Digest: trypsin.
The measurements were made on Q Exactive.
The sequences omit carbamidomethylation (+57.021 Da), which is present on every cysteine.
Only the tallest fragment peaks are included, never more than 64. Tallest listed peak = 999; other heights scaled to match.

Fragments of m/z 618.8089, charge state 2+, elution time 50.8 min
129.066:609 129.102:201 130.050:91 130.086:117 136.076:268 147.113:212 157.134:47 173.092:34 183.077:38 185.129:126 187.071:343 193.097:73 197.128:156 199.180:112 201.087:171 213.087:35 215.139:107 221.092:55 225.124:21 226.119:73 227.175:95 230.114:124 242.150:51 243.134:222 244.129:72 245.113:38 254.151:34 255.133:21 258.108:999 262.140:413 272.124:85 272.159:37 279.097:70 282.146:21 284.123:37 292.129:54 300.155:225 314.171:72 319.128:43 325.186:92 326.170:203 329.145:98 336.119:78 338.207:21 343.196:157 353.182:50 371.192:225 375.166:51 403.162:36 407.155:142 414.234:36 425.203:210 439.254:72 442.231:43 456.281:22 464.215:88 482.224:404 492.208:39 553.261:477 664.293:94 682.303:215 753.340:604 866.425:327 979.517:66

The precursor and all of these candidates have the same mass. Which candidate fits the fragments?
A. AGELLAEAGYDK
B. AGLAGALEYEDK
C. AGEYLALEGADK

Answer: A, AGELLAEAGYDK. Counting the matched b and y ions gives 12 for A, 4 for B and 5 for C.

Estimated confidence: secure
Peak assignments:
ion	m/z
b3	258.108
b2	129.066
y7	753.340
y5	553.261
y2	262.140
y4	482.224
internal GE	187.071
y8	866.425
immonium Y	136.076
internal GEL	300.155
b4	371.192
internal EL	243.134
y6	682.303
y1	147.113
y3	425.203
y1-H2O	129.102
internal AE	201.087
a4	343.196
internal AGYD	407.155
internal LA	185.129
a3	230.114
y1-NH3	130.086
internal LL-CO	199.180
internal EL-CO	215.139
internal AEAG	329.145
internal LL	227.175
y6-H2O	664.293
y4-H2O	464.215
internal AEA	272.124
internal GYD	336.119
internal GY-CO	193.097
internal LAE	314.171
y2-H2O	244.129
internal YD	279.097
y9	979.517
internal GY	221.092
internal AGY	292.129
b4-H2O	353.182
internal LA-CO	157.134
internal AE-H2O	183.077
y2-NH3	245.113
internal AE-CO	173.092
internal EL-H2O	225.124
internal GEL-H2O	282.146